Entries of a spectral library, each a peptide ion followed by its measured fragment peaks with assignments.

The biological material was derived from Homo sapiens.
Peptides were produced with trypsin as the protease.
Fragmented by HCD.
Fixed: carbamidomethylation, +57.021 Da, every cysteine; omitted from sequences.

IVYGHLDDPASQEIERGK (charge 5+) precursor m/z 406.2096
102.055 : 8 Imm-E, 105.065 : 15, 110.071 : 21 Imm-H, 119.049 : 7, 120.081 : 65
129.102 : 21 y1-H2O+, 130.086 : 18 y1-NH3+, 136.075 : 74 Imm-Y, 147.112 : 22 y1+, 181.060 : 8
185.165 : 79 a2+, 195.087 : 6, 213.159 : 38 b2+, 216.097 : 30, 288.162 : 19
305.923 : 27, 307.926 : 13, 310.611 : 33, 311.108 : 38, 322.913 : 100
325.108 : 6, 325.617 : 30, 326.115 : 56, 334.110 : 6, 345.138 : 6 internal-SQE
345.990 : 42, 348.619 : 29, 357.198 : 20 y6-H2O++, 360.233 : 16 y3+, 361.135 : 50
361.176 : 8, 364.000 : 26, 364.930 : 33, 366.208 : 6 y6++, 384.136 : 15
389.176 : 6, 397.127 : 13, 397.625 : 17, 398.127 : 20, 421.228 : 21 y7-H2O++
421.722 : 27 y7-NH3++, 430.235 : 6 y7++, 447.229 : 25, 456.229 : 13, 457.222 : 30 b8++
464.747 : 7 y8-H2O++, 473.750 : 45 y8++, 481.204 : 8 internal-HLDD, 489.277 : 30 y4+, 500.260 : 14 y9-H2O++
509.268 : 7 y9++, 530.218 : 31, 538.223 : 6, 548.788 : 30 y10-H2O++, 575.317 : 18
602.364 : 30 y5+, 619.192 : 6, 649.211 : 6, 683.274 : 6, 701.288 : 78
713.390 : 8 y6-H2O+, 731.401 : 48 y6+, 800.351 : 14, 913.434 : 35 b8+
How sure: 0.99

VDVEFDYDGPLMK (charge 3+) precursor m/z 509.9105
104.054 : 2 Imm-M, 119.050 : 7, 120.082 : 26 Imm-F, 127.087 : 4 internal-GP-CO, 129.103 : 8 y1-H2O+
130.087 : 10 y1-NH3+, 136.076 : 100 Imm-Y, 147.114 : 14 y1+, 155.082 : 6 internal-GP, 169.098 : 4
183.150 : 4 internal-PL-CO, 187.109 : 17 a2+, 201.125 : 7 internal-VE-CO, 211.145 : 4 internal-PL, 215.104 : 23 b2+
224.104 : 2, 229.119 : 15 internal-VE, 231.114 : 4, 233.093 : 4, 240.172 : 2
244.650 : 5 y4++, 249.125 : 2 internal-EF-CO, 251.104 : 9 internal-DY-CO, 252.101 : 3, 259.109 : 5 internal-EF-H2O
260.145 : 3 y2-H2O+, 263.104 : 6 internal-FD, 268.167 : 10 internal-GPL, 270.110 : 6 internal-DGP, 277.120 : 2 internal-EF
278.155 : 19 y2+, 279.099 : 7 internal-DY, 286.177 : 2 a3+, 314.173 : 14 b3+, 323.209 : 4
337.189 : 2, 344.147 : 10 internal-DVE, 355.199 : 5, 362.173 : 2, 365.184 : 3
371.214 : 2, 374.137 : 6 internal-EFD-H2O, 376.188 : 2 internal-VEF, 380.160 : 2, 383.194 : 4 internal-DGPL
391.240 : 4 y3+, 392.147 : 4 internal-EFD, 399.209 : 3 internal-GPLM, 415.220 : 3 a4+, 438.237 : 2
443.216 : 10 b4+, 473.203 : 3, 488.292 : 8 y4+, 491.217 : 7 internal-DVEF, 511.543 : 2
514.237 : 2, 545.316 : 33 y5+, 590.287 : 2 b5+, 606.244 : 2, 642.332 : 4 y6-H2O+
660.342 : 26 y6+, 705.312 : 4 b6+, 805.396 : 2 y7-H2O+, 823.407 : 6 y7+
How sure: 0.99

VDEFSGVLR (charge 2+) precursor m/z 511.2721
101.071 : 12, 102.056 : 47 Imm-E, 104.053 : 24, 120.081 : 100 Imm-F, 129.066 : 13
129.103 : 21, 130.087 : 7, 131.082 : 6, 132.081 : 5, 133.061 : 43
136.076 : 36, 137.104 : 14, 137.116 : 27, 143.118 : 14, 147.113 : 14
155.127 : 21, 157.134 : 6, 158.101 : 6, 159.092 : 19, 167.104 : 6
169.098 : 32, 170.060 : 12, 173.056 : 7, 173.129 : 17, 175.120 : 37 y1+
185.128 : 33, 187.108 : 60 a2+, 197.129 : 6, 201.124 : 23, 203.122 : 24
215.103 : 86 b2+, 215.139 : 6, 217.082 : 14, 226.083 : 6, 226.164 : 11
227.067 : 15, 229.119 : 13, 231.115 : 17, 233.165 : 6, 244.094 : 42
245.074 : 21, 272.160 : 16, 288.203 : 22 y2+, 298.144 : 6, 344.148 : 24 b3+
346.140 : 5, 429.252 : 21, 444.295 : 40 y4+, 518.310 : 26, 531.326 : 91 y5+
544.279 : 22, 643.349 : 19, 644.352 : 27, 678.394 : 91 y6+, 774.390 : 19
775.387 : 29, 776.386 : 34, 786.396 : 6, 788.414 : 6, 789.428 : 30 y7-H2O+
807.436 : 90 y7+, 887.440 : 5, 904.445 : 6 y8-H2O+, 922.464 : 96 y8+
How sure: 0.99

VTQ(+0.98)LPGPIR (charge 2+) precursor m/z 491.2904
120.081 : 2, 128.107 : 8, 129.102 : 2, 138.092 : 2, 155.082 : 1 internal-PG
155.118 : 1, 173.129 : 11 a2+, 175.119 : 6 y1+, 183.113 : 23 b2-H2O+, 183.148 : 2 internal-LP-CO
187.144 : 1, 197.129 : 3, 201.124 : 10 b2+, 203.103 : 2 internal-TQ(+0.98)-CO, 211.144 : 1 internal-LP
213.087 : 3 internal-TQ(+0.98)-H2O, 215.139 : 2 internal-Q(+0.98)L-CO, 219.149 : 2, 231.098 : 7 internal-TQ(+0.98), 243.134 : 2 internal-Q(+0.98)L
255.145 : 2, 270.169 : 5 y5++, 284.160 : 2, 300.156 : 1, 312.156 : 26 b3-H2O+
330.166 : 7 b3+, 337.223 : 3, 344.182 : 4 internal-TQ(+0.98)L, 365.219 : 2 internal-LPGP, 368.229 : 2 y3-NH3+
382.246 : 1, 385.257 : 2 y3+, 415.257 : 2, 425.246 : 2, 442.278 : 6 y4+
479.299 : 2, 505.278 : 1, 522.304 : 8 y5-NH3+, 539.331 : 100 y5+, 634.405 : 1
635.398 : 1, 652.415 : 14 y6+, 737.347 : 2, 763.448 : 3, 781.458 : 18 y7+
882.506 : 5 y8+, 892.488 : 1
How sure: 0.99

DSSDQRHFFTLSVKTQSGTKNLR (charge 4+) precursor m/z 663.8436
110.071 : 7 Imm-H, 119.081 : 4, 120.074 : 4, 120.081 : 85 Imm-F, 129.102 : 92
130.050 : 9, 136.076 : 27, 147.077 : 5, 147.113 : 5, 157.061 : 7
159.113 : 5, 161.680 : 5, 173.129 : 51 internal-LS-CO, 175.071 : 28 a2+, 175.119 : 27 y1+
181.489 : 5, 187.144 : 8 internal-TL-CO, 195.113 : 6, 197.128 : 5 internal-TL-H2O, 200.139 : 6
201.105 : 5, 201.124 : 8 internal-LS, 203.066 : 26 b2+, 215.139 : 10 internal-TL, 230.114 : 6 internal-TQ
235.146 : 7, 240.134 : 8, 249.124 : 7 internal-FT, 265.119 : 8, 267.148 : 9
281.396 : 6, 284.162 : 9, 288.202 : 10 y2+, 293.113 : 12, 294.953 : 12
383.232 : 11, 387.118 : 7 b4-H2O+, 402.245 : 27 y3+, 405.122 : 10 b4+, 431.226 : 6
444.213 : 7, 487.713 : 8, 506.968 : 7, 530.342 : 14 y4+, 543.924 : 7
566.829 : 9 y10++, 567.320 : 7, 602.765 : 7 b10-NH3++, 611.270 : 11 b10++, 616.370 : 10 y11++
688.412 : 47 y6+, 689.291 : 15 b6+, 702.825 : 10 b12-NH3++, 716.920 : 10, 728.472 : 9
757.426 : 13 y7-H2O+, 775.444 : 100 y7+, 823.362 : 7, 826.350 : 66 b7+, 840.493 : 9
903.508 : 51 y8+, 1004.550 : 81 y9+, 1132.647 : 11 y10+, 1321.922 : 10
How sure: 0.99